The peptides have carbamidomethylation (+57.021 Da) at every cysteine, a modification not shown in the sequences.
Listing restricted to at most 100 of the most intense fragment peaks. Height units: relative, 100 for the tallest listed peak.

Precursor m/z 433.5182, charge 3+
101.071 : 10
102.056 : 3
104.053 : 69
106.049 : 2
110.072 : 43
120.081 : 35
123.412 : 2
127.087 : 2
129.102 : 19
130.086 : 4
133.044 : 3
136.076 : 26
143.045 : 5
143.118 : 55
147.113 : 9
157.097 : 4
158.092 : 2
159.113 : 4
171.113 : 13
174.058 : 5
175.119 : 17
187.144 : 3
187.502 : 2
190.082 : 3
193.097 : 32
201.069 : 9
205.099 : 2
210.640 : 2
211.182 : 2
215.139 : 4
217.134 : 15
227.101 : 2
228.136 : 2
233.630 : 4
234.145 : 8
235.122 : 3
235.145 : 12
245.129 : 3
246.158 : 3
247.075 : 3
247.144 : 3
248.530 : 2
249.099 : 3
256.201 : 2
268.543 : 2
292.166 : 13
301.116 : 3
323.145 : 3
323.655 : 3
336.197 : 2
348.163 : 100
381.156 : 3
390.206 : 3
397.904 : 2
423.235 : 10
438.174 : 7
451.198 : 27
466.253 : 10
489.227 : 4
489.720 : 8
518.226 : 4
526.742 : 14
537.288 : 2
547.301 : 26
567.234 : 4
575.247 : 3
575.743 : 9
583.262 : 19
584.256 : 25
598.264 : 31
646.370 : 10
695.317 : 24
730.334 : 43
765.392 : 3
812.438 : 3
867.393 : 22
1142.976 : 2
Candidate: MDGQHFCFTR
Confidence in the match: 0.99
Modifications: only the fixed ones | Calculated mass: 1297.5332 Da | Precursor error: -0.3 ppm | Matched intensity: 39%
Peaks accounted for:
| m/z | ion |
|---|---|
| 101.071 | Q immonium |
| 104.053 | M immonium |
| 110.072 | H immonium |
| 120.081 | F immonium |
| 133.044 | C(cam) immonium |
| 158.092 | y1-NH3 |
| 175.119 | y1 |
| 247.075 | b2 |
| 301.116 | int DGQ |
| 323.145 | int GQH |
| 423.235 | y3 |
| 438.174 | int DGQH |
| 489.227 | y7-H2O^2+ |
| 489.720 | y7-NH3^2+ |
| 518.226 | y8-NH3^2+ |
| 526.742 | y8^2+ |
| 575.247 | y9-H2O^2+ |
| 575.743 | y9-NH3^2+ |
| 583.262 | y4 |
| 584.256 | y9^2+ |
| 730.334 | y5 |
| 867.393 | y6 |

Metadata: The sample is from Homo sapiens. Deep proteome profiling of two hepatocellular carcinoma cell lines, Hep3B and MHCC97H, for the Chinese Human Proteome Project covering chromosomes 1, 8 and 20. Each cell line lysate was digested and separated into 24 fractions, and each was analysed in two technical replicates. The sample: run type: fraction series; strain: Hep3B; material: cells; health: hepatocellular carcinoma; method: Q Exactive, data-dependent LC-MS/MS; fraction: fraction 6. How were the ions fragmented? By HCD.